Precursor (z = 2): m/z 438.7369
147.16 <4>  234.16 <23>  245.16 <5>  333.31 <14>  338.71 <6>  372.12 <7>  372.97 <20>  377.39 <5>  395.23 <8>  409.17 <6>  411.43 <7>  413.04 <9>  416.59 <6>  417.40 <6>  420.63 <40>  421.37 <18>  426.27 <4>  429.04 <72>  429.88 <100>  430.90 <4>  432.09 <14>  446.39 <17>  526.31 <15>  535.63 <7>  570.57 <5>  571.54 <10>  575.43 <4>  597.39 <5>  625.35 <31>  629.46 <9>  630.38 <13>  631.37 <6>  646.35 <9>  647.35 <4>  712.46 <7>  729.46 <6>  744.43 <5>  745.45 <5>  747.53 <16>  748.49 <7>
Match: EATELVSK 0.99
Modifications: none | Formula: C37H65N9O15 | Calculated mass: 875.4600 Da | Error: -0.9 ppm | Protein match: Cell wall binding protein cwp2 (cwp2, Q183M5) | Measured neutral mass: 875.459 Da | Order not shown by the fragments: A2-T3
Peak identities: 147.16 y1, 234.16 y2, 333.31 y3, 413.04 b4-H2O, 429.88 p-H2O²⁺, 446.39 y4, 526.31 b5-H2O, 575.43 y5, 625.35 b6-H2O, 712.46 b7-H2O, 729.46 y7-H2O, 747.53 y7, 748.49 y7 iso1

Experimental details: organism=Clostridioides difficile 630. Sample details: strain: 630Δerm; material: cells; extract: cytosolic protein fraction; medium: brain heart infusion (BHI) complex medium; time: late exponential phase; internal standard: 15N-labelled cells grown on 15N-CDCM. Proteins were digested with trypsin. Instrument: LTQ Orbitrap Velos (fragmentation by CID). The fragment scans are low resolution (about ±0.5 m/z).